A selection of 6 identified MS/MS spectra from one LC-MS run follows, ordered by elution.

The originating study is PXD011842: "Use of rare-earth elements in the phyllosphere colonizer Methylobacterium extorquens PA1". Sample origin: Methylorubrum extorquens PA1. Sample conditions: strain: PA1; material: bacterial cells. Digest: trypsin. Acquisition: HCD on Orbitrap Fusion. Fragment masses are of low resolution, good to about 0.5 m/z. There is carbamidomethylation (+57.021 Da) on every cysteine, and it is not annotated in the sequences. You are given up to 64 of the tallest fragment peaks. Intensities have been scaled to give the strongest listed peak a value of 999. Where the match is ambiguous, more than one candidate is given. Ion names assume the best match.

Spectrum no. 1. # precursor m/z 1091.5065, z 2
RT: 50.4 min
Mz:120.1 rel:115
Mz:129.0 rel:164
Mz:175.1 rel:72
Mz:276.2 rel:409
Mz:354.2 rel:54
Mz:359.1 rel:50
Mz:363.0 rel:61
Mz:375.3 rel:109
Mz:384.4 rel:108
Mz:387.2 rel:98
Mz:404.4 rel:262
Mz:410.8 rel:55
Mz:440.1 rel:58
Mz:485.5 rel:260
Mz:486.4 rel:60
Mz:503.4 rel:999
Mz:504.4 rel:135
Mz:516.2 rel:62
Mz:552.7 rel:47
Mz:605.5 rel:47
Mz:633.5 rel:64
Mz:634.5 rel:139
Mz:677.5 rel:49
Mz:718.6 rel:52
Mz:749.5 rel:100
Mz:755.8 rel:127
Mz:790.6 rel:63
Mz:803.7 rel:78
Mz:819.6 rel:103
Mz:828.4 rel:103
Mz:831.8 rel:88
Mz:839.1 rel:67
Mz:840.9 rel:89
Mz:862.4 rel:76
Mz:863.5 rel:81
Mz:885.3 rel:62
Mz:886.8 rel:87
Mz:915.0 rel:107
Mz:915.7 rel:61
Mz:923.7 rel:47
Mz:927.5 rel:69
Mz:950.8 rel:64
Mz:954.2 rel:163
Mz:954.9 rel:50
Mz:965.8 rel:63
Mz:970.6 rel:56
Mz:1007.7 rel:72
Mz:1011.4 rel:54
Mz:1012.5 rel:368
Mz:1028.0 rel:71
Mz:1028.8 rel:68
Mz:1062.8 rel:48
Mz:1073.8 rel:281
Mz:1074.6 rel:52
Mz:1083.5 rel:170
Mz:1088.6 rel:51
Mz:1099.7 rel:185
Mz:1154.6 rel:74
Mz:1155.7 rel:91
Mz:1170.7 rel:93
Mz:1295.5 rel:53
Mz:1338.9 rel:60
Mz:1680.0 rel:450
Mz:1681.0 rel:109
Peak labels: y1 at 175.1, y3 at 375.3, y8 at 1012.5, y9 at 1083.5, y10 at 1154.6, y15 at 1680.0, y17(2+) at 954.2, b2 at 276.2, b3 at 404.4, b4 at 503.4, b8 at 915.7, b10 at 1099.7, b11 at 1170.7, b3-17 at 387.2, b4-18 at 485.5, y11(2+) or b12(2+) at 634.5, b4 isotope at 504.4, y15 isotope at 1681.0
Suggested sequence: FQKVPEDALAAPCGCYAER (prob. 99%)
Matched intensity: 54%

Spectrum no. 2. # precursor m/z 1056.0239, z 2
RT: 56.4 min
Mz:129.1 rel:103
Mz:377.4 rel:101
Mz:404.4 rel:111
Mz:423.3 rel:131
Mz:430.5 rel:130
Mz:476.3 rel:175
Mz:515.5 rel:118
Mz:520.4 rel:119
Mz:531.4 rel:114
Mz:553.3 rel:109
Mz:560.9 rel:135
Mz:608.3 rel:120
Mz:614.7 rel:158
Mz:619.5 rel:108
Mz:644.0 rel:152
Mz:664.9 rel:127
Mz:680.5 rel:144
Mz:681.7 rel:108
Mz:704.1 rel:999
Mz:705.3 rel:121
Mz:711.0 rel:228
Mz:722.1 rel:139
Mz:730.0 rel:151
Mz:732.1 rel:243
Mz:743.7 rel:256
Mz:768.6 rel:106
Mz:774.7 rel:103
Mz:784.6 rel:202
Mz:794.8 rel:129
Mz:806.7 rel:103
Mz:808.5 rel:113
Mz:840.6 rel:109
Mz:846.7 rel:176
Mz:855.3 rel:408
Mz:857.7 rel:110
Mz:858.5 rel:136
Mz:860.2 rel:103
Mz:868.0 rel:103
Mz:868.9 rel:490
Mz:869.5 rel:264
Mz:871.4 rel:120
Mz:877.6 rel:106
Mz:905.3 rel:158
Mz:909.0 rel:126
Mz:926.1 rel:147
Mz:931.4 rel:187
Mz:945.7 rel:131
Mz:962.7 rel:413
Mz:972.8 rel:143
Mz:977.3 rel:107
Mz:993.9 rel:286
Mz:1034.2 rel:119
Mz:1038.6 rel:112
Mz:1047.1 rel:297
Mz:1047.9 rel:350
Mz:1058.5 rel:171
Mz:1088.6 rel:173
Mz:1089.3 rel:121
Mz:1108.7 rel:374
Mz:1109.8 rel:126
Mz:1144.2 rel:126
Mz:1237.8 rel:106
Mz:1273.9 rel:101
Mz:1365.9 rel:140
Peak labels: y4 at 515.5, y5 at 614.7, y6 at 743.7, y8 at 945.7, y9 at 1108.7, y11 at 1365.9, y15(2+) at 855.3, b4 at 531.4, b16(2+) at 905.3, b8-17 at 858.5, parent-18(2+) at 1047.1, y9 isotope at 1109.8
Suggested sequence: WTDQSGAEKYTTEVVLQR (prob. 99%)
Matched intensity: 21%

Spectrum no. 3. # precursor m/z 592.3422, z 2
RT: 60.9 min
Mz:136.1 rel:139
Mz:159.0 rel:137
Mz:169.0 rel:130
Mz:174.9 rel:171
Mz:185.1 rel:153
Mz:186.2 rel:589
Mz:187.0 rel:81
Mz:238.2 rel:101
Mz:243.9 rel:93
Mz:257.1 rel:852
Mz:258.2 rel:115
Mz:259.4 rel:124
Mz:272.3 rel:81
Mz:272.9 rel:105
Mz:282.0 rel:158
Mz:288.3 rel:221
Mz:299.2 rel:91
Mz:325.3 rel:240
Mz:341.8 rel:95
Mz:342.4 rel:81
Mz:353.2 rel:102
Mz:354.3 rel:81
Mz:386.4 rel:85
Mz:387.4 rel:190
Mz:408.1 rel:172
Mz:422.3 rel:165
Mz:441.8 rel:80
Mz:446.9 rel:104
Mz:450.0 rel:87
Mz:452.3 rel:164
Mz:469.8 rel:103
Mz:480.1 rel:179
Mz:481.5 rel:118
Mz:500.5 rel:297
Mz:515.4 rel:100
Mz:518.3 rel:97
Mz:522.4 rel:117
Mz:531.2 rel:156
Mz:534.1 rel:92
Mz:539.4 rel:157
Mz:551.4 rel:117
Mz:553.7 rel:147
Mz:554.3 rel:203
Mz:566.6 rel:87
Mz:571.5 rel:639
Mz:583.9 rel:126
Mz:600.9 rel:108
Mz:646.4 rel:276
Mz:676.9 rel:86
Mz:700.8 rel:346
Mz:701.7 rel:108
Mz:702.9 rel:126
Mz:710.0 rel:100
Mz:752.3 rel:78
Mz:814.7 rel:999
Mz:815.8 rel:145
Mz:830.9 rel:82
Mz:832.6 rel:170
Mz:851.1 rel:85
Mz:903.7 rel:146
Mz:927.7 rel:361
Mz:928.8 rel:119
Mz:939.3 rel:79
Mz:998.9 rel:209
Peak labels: y2 at 288.3, y3 at 387.4, y4 at 500.5, y5 at 571.5, y6 at 700.8, y7 at 814.7, y7(2+) at 408.1, y8 at 927.7, y9 at 998.9, b2 at 186.2, b3 at 257.1, b4-17 at 353.2, y6 isotope at 701.7, y7 isotope at 815.8, y8 isotope at 928.8
Suggested sequence: ANALNEALVLR (prob. 99%)
Matched intensity: 47%

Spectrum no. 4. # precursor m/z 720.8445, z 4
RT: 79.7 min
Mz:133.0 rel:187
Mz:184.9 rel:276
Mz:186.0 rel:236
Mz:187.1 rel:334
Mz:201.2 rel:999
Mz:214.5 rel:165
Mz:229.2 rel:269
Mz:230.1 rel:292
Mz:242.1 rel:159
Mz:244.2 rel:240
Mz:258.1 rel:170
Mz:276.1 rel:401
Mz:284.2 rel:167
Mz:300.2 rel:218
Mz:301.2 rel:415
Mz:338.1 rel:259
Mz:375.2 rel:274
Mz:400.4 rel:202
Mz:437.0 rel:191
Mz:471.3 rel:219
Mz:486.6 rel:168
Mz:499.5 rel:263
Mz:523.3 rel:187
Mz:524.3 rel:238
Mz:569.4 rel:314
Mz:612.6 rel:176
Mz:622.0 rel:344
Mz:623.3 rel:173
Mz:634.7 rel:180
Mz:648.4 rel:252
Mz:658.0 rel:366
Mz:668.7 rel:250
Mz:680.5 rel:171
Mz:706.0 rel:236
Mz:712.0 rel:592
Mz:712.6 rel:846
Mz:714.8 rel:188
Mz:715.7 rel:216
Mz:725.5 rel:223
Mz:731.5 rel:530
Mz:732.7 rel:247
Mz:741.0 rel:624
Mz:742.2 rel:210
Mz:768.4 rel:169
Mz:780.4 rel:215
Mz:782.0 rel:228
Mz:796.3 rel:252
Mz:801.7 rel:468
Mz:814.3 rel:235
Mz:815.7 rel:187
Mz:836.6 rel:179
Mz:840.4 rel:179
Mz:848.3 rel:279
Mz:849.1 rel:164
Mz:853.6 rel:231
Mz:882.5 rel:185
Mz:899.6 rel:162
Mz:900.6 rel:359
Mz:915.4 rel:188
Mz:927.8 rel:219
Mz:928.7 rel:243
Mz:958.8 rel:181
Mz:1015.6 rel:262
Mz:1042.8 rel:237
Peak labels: y5 at 569.4, y6 at 668.7, y13(2+) at 648.4, y15(2+) at 741.0, y17(2+) at 848.3, b2 at 229.2, b3 at 300.2, b9 at 814.3, a2 at 201.2
Suggested sequence: DIAGEAAEGLVCDVANDNGGGQVVLSGHR (prob. 90%)
Matched intensity: 20%

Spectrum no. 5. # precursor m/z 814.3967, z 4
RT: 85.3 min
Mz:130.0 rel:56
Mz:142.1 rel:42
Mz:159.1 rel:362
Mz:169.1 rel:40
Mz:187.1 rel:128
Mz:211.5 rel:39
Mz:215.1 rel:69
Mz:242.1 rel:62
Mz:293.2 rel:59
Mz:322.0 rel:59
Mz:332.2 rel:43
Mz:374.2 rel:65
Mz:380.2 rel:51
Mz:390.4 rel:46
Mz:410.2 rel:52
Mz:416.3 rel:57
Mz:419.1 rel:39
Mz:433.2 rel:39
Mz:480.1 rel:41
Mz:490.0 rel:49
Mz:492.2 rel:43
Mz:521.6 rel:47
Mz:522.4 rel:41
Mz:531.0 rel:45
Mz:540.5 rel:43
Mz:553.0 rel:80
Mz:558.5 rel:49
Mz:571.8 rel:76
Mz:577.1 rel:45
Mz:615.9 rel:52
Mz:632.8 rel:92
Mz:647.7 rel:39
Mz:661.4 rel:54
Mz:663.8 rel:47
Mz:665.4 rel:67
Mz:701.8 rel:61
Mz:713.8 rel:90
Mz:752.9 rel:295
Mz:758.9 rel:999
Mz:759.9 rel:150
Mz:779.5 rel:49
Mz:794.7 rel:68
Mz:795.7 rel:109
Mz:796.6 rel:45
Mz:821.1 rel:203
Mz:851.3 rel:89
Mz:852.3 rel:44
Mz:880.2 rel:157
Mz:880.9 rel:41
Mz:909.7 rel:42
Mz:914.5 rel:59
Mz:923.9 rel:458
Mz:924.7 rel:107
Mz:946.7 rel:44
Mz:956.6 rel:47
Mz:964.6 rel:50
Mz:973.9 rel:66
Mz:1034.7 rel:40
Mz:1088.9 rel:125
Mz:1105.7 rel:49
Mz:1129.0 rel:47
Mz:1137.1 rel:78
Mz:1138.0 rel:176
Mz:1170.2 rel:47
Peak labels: y4 at 374.2, y10(2+) at 553.0, y13(2+) at 713.8, y15(2+) at 851.3, y16(2+) at 880.2, y17(2+) at 923.9, y21(2+) at 1088.9, y22(2+) at 1137.1, y22(3+) at 758.9, b2 at 215.1, b6 at 665.4, a2 at 187.1, imm W at 159.1
Suggested sequence: LTESYAMWPGSSVSGLYLAHPDAHYFGVAK (prob. 99%)
Matched intensity: 46%

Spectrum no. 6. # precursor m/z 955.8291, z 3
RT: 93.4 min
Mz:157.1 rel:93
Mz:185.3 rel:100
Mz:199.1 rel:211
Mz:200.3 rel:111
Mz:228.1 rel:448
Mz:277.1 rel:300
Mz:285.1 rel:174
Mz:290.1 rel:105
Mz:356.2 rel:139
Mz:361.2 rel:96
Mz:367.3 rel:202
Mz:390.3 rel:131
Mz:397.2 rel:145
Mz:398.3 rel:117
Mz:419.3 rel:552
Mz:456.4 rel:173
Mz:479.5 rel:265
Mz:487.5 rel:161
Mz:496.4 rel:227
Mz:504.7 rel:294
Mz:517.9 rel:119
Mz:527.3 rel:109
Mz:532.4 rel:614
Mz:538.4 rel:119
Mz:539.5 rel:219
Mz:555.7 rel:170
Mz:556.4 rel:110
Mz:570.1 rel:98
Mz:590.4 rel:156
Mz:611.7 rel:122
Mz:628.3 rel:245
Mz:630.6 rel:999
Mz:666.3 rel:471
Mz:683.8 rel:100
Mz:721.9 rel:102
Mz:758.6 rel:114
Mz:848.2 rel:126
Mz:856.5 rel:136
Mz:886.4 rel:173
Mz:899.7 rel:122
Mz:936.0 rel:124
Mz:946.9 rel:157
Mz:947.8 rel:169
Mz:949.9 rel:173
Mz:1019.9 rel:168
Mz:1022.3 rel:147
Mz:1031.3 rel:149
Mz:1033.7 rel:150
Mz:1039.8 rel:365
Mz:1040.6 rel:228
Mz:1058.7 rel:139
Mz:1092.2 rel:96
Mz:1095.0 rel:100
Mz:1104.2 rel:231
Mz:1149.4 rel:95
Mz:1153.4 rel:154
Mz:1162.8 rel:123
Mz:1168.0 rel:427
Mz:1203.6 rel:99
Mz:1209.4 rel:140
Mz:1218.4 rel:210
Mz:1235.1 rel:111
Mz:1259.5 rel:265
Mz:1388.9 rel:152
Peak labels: y5 at 590.4, y10 at 1033.7, y11 at 1162.8, y12 at 1259.5, y12(2+) at 630.6, y13(2+) at 666.3, y18(2+) at 886.4, y19(2+) at 936.0, y24(2+) at 1168.0, b3 at 290.1, b4 at 419.3, b5 at 532.4, y28-18(2+) at 1388.9
Suggested sequence: AAFELPPNGVVNLGVGAPEGISSVANEEK (prob. 90%)
Matched intensity: 34%